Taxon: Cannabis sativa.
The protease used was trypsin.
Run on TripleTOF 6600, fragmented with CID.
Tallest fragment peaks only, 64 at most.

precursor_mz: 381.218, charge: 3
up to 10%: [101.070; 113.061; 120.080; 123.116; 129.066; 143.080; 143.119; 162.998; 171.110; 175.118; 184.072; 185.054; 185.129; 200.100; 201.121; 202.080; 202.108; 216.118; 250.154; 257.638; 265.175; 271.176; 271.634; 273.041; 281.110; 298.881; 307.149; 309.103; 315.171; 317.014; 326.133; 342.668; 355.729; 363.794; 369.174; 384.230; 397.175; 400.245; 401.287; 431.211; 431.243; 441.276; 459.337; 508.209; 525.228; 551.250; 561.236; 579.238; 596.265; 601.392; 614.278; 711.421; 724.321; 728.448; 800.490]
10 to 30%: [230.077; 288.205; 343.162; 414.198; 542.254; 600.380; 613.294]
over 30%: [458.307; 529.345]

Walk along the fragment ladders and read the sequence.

With a charge of 3+, the precursor at m/z 381.218 amounts to 1140.632 Da as a neutral molecule.

y series from the C-terminal end, starting value H2O + H+ (19.018):
y1 175.118: +156.100 = R
y2 288.205: +113.087 = L/I
y3 401.287: +113.082 = L/I
y4 458.307: +57.020 = G
y5 529.345: +71.038 = A
y6 600.380: +71.035 = A
y7 728.448: +128.068 = Q
Mass difference, last y ion to MH+: 413.19 = an unresolved gap

From a start of one proton (1.007), the b ions read from the N-terminal end:
b2 230.077: +229.070 = a gap that fits D + N (order open)
b3 343.162: +113.085 = L/I
b4 414.198: +71.036 = A
b5 542.254: +128.056 = Q
b6 613.294: +71.040 = A

That gives (229.070 Da)LAQAAGLLR; these steps do not settle the rest. L is written for L/I.

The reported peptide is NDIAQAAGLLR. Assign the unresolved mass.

The gap of 229.070 is ND, calculated 229.070.
The peptide's calculated mass is 1140.625 Da.

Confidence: 0.99
Matched peaks:
y1: 175.12
y2: 288.21
y3: 401.29
y4: 458.31
y5: 529.35
y5²⁺: 265.18
y6: 600.38
y7: 728.45
y8²⁺: 400.25
b2: 230.08
b3: 343.16
b4: 414.20
b5: 542.25
b6: 613.29
y2-NH3: 271.18
y4-NH3: 441.28
y7-NH3: 711.42
b3-NH3: 326.13
b4-NH3: 397.18
b5-NH3: 525.23
b6-NH3: 596.27
b8-NH3: 724.32
a2: 202.08
a3: 315.17
AG internal: 129.07
AA internal: 143.08
IA internal: 185.13
imm. Q: 101.07